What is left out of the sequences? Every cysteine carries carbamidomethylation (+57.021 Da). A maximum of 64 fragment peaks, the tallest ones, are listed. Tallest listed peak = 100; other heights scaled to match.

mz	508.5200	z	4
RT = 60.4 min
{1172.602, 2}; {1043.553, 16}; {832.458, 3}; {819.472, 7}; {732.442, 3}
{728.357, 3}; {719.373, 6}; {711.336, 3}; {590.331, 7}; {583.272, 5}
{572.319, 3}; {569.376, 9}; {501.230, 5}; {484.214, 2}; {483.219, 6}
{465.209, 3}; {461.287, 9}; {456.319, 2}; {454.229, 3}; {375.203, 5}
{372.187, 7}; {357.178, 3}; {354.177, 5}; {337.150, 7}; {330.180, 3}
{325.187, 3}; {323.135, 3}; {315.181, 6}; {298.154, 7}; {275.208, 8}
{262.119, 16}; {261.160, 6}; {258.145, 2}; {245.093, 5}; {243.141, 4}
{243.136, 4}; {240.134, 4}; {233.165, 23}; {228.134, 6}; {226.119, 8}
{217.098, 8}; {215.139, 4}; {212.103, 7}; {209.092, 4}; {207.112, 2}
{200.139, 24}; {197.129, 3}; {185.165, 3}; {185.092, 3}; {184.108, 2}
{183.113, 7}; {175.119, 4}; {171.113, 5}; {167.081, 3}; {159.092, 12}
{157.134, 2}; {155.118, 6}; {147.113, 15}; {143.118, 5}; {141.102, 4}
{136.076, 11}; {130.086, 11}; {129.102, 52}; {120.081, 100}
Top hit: LFNIENKEPNLEEWKK (0.99)
Mods: none | Precursor mass error: +1.8 ppm | Matched intensity: 73% | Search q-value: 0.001 | Protein: CTP synthase (pyrG, Q73J84) | Location: 265-280 | Species: Treponema denticola | Neutral mass: 2030.051 Da | Order taken from the database: L1-F2, I4-K7, P9-N10
Assignments:
120.081 → F immonium
129.102 → y1-H2O+
200.139 → internal NI-CO
233.165 → a2+
1043.553 → y8+
262.119 → internal FN
147.113 → y1+
159.092 → W immonium
130.086 → y1-NH3+
461.287 → y3+
275.208 → y2+
372.187 → internal ENK
590.331 → y4+
212.103 → internal PN
261.160 → b2+
228.134 → internal NI
719.373 → y5+
315.181 → internal WK
583.272 → internal PNLEE
501.230 → internal ENKE
375.203 → b3+
354.177 → internal ENK-H2O
215.139 → internal IE-CO
243.136 → internal IE
240.134 → internal KE-H2O
832.458 → y6+
325.187 → internal PNL
454.229 → internal EPNL
357.178 → internal NIE
572.319 → y4-H2O+
184.108 → internal PN-CO
1172.602 → y9+
258.145 → internal KE

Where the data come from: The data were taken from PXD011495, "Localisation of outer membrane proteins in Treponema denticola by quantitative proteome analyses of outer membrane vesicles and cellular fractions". Taxonomy: Treponema denticola ATCC 35405. SDS-PAGE for 6 min, in-gel trypsin digestion, Orbitrap (Q Exactive) LC-MS/MS, label-free quantification with MaxQuant. Experimental condition: strain: ATCC 35405. Digestion of the proteins employed trypsin. MS used: Q Exactive.